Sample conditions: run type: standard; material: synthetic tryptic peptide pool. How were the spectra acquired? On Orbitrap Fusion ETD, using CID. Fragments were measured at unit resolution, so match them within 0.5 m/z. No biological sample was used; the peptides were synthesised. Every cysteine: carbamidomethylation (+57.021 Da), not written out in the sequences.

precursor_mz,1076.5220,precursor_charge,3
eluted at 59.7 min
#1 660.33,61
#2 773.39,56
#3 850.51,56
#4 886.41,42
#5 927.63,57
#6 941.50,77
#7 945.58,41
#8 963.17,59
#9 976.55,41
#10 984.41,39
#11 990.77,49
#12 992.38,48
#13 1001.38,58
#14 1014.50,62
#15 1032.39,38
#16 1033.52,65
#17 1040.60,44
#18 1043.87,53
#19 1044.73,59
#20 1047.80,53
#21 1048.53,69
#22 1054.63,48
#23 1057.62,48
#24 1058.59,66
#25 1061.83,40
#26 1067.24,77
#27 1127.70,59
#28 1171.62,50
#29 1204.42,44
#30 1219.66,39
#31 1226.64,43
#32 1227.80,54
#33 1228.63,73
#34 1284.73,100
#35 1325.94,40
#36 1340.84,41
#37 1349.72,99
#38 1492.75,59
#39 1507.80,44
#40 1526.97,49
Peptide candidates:
1. EHGPNTDPSGSYYSPMPAIVLQILEENIR (prob. 90%)
Modifications: none | Chemical formula: C142H219N37O47S | Precursor mass error: -5.0 ppm | Residues whose order the peaks leave open: E1-G10, S11-M16, P17-I19, E25-R29
Ions assigned:
* 660.33 = y(5)+
* 773.39 = y(6)+
* 886.41 = y(7)+
* 992.38 = b(10)+
* 1001.38 = b(19)++
* 1014.50 = y(8)+
* 1127.70 = y(9)+
* 1171.62 = b(22)++
* 1226.64 = y(10)+
* 1284.73 = b(24)++
* 1507.80 = y(13)+